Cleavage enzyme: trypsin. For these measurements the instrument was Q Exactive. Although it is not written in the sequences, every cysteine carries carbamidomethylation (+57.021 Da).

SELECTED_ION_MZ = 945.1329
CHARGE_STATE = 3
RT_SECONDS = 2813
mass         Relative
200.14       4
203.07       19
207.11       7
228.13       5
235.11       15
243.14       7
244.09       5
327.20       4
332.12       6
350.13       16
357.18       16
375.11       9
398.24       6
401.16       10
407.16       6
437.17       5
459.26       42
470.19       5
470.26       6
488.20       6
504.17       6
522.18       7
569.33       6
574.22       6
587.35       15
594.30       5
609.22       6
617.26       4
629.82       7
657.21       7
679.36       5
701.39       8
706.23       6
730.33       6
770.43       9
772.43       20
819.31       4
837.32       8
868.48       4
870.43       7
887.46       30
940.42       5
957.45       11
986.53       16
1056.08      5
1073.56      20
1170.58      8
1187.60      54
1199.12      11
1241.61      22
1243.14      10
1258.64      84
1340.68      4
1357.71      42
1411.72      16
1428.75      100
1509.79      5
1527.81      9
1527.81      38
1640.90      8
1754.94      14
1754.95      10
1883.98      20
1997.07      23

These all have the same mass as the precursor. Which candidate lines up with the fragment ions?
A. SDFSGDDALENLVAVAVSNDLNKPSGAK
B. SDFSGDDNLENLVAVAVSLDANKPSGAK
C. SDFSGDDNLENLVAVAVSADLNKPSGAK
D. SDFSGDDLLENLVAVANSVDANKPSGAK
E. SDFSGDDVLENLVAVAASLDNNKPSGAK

The answer is SDFSGDDLLENLVAVANSVDANKPSGAK, option D. Per candidate, the matched b and y ions number 9 for A, 11 for B, 9 for C, 25 for D and 9 for E.

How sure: 99%
Ions assigned:
mz,ion
1428.75,y15+
1258.64,y13+
1187.60,y12+
1357.71,y14+
459.26,y5+
1527.81,y16+
887.46,y9+
1997.07,y20+
1241.61,y13-NH3+
1883.98,y19+
772.43,y8+
1073.56,y11+
203.07,b2+
350.13,b3+
1411.72,y15-NH3+
986.53,y10+
357.18,internal LEN
235.11,internal FS
587.35,y6+
1754.94,y18+
1199.12,y24++
375.11,internal SGDD
1640.90,y17+
701.39,y7+
837.32,b8+
629.82,y13++
207.11,internal FS-CO
870.43,y9-NH3+
407.16,internal DFSG
332.12,b3-H2O+
398.24,internal NLVA
609.22,b6+
706.23,b7-H2O+
470.26,internal LLEN
244.09,internal EN
228.13,internal NL
437.17,b4+
679.36,y14++
594.30,y12++
327.20,internal NLV
200.14,y2-H2O+
819.31,b8-H2O+
1340.68,y14-NH3+